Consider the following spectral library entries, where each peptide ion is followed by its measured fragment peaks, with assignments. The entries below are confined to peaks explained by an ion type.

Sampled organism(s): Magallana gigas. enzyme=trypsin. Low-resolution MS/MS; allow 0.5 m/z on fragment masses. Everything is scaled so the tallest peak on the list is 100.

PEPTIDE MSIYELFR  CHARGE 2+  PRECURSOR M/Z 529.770
175.2,2.3 [y1]
191.1,6.7 [a2]
201.1,3.7 [b2-H2O]
219.1,15.1 [b2]
314.3,36.1 [b3-H2O]
322.2,16.7 [y2]
332.2,9.5 [b3]
420.9,19.5 [y6^2]
435.3,15.9 [y3]
436.4,3.3 [y3 M+1]
467.2,8.9 [a4]
477.3,2.2 [b4-H2O]
495.2,7.0 [b4]
520.6,35.7 [parent-H2O^2]
564.3,34.8 [y4]
565.3,7.8 [y4 M+1]
596.3,2.1 [a5]
606.3,4.8 [b5-H2O]
624.3,5.0 [b5]
625.3,2.7 [b5 M+1]
719.4,3.3 [b6-H2O]
727.4,100.0 [y5]
728.4,27.6 [y5 M+1]
737.4,7.1 [b6]
738.3,2.4 [b6 M+1]
840.5,62.5 [y6]
841.5,20.9 [y6 M+1]
866.5,1.8 [b7-H2O]
884.4,3.5 [b7]
909.5,2.1 [y7-H2O]
927.5,35.2 [y7]
928.5,12.9 [y7 M+1]
Assignment confidence: near certain

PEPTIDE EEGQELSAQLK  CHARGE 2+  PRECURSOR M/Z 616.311
241.1,6.4 [b2-H2O]
260.2,8.2 [y2]
298.2,6.4 [b3-H2O]
388.3,10.7 [y3]
426.2,20.6 [b4-H2O]
459.3,28.7 [y4]
460.4,7.7 [y4 M+1]
487.4,8.3 [y9^2]
546.3,100.0 [y5]
547.3,20.4 [y5 M+1]
555.2,57.1 [b5-H2O]
607.3,42.1 [parent-H2O^2]
659.4,48.0 [y6]
660.5,15.0 [y6 M+1]
668.3,32.9 [b6-H2O]
686.3,7.8 [b6]
788.5,43.0 [y7]
789.5,15.8 [y7 M+1]
973.6,14.6 [y9]
1067.5,15.3 [b10-H2O]
Assignment confidence: near certain

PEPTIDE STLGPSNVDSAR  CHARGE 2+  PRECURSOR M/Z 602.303
284.3,10.2 [b3-H2O]
341.3,6.8 [b4-H2O]
359.3,10.4 [b4]
423.3,18.1 [y8^2]
448.2,9.5 [y4]
451.9,17.7 [y9^2]
508.3,100.0 [y10^2]
547.4,11.7 [y5]
548.3,5.5 [y5 M+1]
593.5,91.4 [parent-H2O^2]
644.4,6.5 [y6-NH3]
661.5,12.9 [y6]
756.4,6.8 [b8]
845.5,53.2 [y8]
846.4,13.2 [y8 M+1]
902.4,50.9 [y9]
903.4,15.1 [y9 M+1]
1015.5,5.5 [y10]
Assignment confidence: near certain

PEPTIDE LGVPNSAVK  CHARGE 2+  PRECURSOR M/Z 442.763
171.1,3.8 [b2]
242.2,1.3 [a3]
270.2,19.2 [b3]
308.3,4.0 [y6^2]
357.9,15.9 [y7^2]
615.3,100.0 [y6]
616.3,23.6 [y6 M+1]
714.4,4.6 [y7]
715.4,1.7 [y7 M+1]
738.4,2.2 [b8]
739.5,1.3 [b8 M+1]
771.4,4.8 [y8]
772.4,2.1 [y8 M+1]
Assignment confidence: near certain